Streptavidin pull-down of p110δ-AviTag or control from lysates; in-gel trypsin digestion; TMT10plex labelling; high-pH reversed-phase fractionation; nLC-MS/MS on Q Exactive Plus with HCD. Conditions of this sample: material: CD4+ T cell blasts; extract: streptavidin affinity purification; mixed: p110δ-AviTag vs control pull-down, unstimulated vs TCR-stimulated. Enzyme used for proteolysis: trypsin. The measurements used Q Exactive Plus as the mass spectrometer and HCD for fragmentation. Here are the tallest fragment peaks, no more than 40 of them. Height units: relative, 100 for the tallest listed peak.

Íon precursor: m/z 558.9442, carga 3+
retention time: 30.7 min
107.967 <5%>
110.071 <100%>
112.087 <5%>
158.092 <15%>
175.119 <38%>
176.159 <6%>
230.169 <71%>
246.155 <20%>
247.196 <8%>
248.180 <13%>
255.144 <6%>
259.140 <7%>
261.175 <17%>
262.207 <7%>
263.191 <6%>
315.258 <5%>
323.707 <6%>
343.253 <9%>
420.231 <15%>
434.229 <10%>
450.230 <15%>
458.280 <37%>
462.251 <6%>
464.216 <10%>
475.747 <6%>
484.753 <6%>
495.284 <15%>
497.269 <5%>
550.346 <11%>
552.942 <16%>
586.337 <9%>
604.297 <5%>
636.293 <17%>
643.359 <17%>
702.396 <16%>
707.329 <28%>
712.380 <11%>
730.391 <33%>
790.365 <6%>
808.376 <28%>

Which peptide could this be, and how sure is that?
[TMT6plex]-IDQGSHTAGESSTR
Confidence: confident, 99%

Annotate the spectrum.
- immonium H, 110.071
- intact tag, 230.169
- y(1), 175.119
- b(2), 458.280
- b(5), 730.391
- y(8), 808.376
- y(7), 707.329
- b(4), 643.359
- y(6), 636.293
- a(5), 702.396
- p-H2O(3+), 552.942
- y(4), 450.230
- y(1)-NH3, 158.092
- b(5)-H2O, 712.380
- b(6)(2+), 434.229
- y(9)-H2O(2+), 464.216
- b(3), 586.337
- b(1), 343.253
- y(2)-NH3, 259.140
- y(8)-H2O, 790.365
- b(7)-H2O(2+), 475.747
- b(7)(2+), 484.753
- a(1), 315.258
- immonium R-NH3, 112.087
- b(10)-H2O(2+), 604.297

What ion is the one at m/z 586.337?
At m/z 586.337 the ion is b(3), which denotes the first 3 residues (IDQ), charge 1+.

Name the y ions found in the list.
y1, y4, y6, y7 and y8.